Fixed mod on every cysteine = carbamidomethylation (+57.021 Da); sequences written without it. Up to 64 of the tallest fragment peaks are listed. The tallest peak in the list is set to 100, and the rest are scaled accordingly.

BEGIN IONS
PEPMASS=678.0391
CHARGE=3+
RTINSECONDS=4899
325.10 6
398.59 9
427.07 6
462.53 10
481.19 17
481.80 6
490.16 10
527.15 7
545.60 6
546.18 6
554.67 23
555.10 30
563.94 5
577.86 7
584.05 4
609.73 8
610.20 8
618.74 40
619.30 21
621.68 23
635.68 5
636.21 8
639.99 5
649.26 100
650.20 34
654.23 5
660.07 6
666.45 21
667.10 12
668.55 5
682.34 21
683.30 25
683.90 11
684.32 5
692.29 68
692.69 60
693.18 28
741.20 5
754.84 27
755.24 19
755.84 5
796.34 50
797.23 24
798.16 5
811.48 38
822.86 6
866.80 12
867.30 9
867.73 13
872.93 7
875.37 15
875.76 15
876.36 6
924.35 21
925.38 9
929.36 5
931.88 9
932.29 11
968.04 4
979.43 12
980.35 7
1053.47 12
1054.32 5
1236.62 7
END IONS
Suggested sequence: AIRPMLPTVEQFPYTLR (very high, 99%)
Modified residues: none; Bond coverage: 7 of 16; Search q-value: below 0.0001; Observed mass: 2031.095 Da
Annotation:
- y5^2, 325.10
- y6^2, 398.59
- b9-18^2, 481.19
- b9^2, 490.16
- y8^2, 527.15
- b10^2, 555.10
- b11^2, 618.74
- y5, 649.26
- y5 13C, 650.20
- b6, 682.34
- b12-18^2, 683.30
- b12^2, 692.29
- y6, 796.34
- y6 13C, 797.23
- b15^2, 872.93
- y7, 924.35
- y7 13C, 925.38
- b16^2, 929.36
- b9, 979.43
- b9 13C, 980.35
- y8, 1053.47
- y8 13C, 1054.32
- b11, 1236.62

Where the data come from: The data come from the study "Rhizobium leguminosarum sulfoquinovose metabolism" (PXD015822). In terms of species, the sample is from Rhizobium cf. leguminosarum. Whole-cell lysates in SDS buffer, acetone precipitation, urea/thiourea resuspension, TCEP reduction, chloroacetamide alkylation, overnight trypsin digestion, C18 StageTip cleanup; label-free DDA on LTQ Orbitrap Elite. Sample details: material: whole cell lysate; treatment: sulfoquinovose. Proteins were digested with trypsin. Spectra from LTQ Orbitrap Elite, fragmentation method CID. Low-resolution MS/MS; allow 0.5 m/z on fragment masses.